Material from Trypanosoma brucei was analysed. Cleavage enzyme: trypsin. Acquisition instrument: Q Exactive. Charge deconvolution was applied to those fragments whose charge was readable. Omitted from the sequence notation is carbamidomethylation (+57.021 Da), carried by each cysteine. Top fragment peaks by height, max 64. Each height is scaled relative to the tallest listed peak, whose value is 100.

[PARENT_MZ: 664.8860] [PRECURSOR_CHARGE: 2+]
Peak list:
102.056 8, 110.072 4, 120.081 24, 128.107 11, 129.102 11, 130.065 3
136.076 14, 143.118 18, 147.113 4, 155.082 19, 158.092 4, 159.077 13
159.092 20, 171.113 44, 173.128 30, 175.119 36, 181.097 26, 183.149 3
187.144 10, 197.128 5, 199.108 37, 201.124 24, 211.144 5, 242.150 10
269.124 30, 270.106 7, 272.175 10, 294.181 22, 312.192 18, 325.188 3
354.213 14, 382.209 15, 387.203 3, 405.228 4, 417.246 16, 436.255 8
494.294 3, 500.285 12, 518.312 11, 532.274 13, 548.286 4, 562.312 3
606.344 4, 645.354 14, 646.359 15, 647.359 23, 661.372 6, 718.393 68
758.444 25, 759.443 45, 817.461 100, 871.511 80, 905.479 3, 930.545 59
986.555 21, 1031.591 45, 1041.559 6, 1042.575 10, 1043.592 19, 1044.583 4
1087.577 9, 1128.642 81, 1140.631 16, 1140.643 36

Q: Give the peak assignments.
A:
mz,ion
175.12,y1 +R
405.23,y3 +VM
518.31,y4 +L
647.36,y5 +E
718.39,y6 +A
817.46,y7 +V
930.55,y8 +I
1031.59,y9 +T
1128.64,y10 +P
201.12,b2 +VT
158.09,y1-NH3
606.34,y11-H2O²⁺
494.29,b5-H2O
173.13,a2
294.18,internal PTI-H2O
312.19,internal PTI
102.06,imm E

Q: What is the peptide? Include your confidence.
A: VTPTIVAELVMR
Est. probability: 0.99
Other possibilities: none found

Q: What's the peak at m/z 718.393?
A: The m/z 718.393 peak is y6, meaning the last 6 residues (AELVMR), charge 1+.

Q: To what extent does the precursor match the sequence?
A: m/z calculated: 664.8840. Resulting error: +3.1 ppm.